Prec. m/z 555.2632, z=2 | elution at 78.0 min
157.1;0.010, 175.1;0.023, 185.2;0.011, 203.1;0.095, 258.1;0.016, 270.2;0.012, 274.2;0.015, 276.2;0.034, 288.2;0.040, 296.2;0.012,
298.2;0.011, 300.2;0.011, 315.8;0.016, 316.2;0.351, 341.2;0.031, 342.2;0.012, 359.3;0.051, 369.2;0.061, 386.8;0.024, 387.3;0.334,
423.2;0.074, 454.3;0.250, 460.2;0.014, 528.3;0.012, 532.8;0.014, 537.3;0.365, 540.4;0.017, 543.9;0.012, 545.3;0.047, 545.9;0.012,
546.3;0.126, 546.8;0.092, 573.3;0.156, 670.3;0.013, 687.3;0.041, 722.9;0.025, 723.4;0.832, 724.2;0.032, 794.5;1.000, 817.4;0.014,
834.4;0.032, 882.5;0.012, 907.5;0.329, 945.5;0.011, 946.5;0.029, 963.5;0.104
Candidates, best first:
1. SDIAWNFEK, 0.99
Chemical formula: C51H72N12O16
Calculated mass: 1108.5189 Da
Matched intensity: 90%
Source protein: Glutathione peroxidase (AB1Y20_021876, A0AB34JJK8)
Precursor neutral mass: 1108.512 Da
Residues whose order the peaks leave open: S1-D2
Ion assignments:
mz,ion
794.5,y6
723.4,y5
537.3,y4
316.2,b3
387.3,b4
907.5,y7
454.3,y7 2+
573.3,b5
546.3,precursor-H2O 2+
963.5,b8
203.1,b2
423.2,y3
369.2,b4-H2O
359.3,a4
545.3,a5
687.3,b6
288.2,a3
276.2,y2
834.4,b7
946.5,b8-NH3
175.1,a2

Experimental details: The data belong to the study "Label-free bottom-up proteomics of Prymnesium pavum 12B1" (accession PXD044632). Sample species: Prymnesium parvum. Conditions of this sample: strain: 12B1; material: lyophilized cell pellet; extract: tryptic peptides (urea/SDS lysate). Proteolysis was carried out with trypsin. The measurements used Orbitrap Fusion as the mass spectrometer and CID for fragmentation. Fragments were measured at unit resolution, so match them within 0.5 m/z.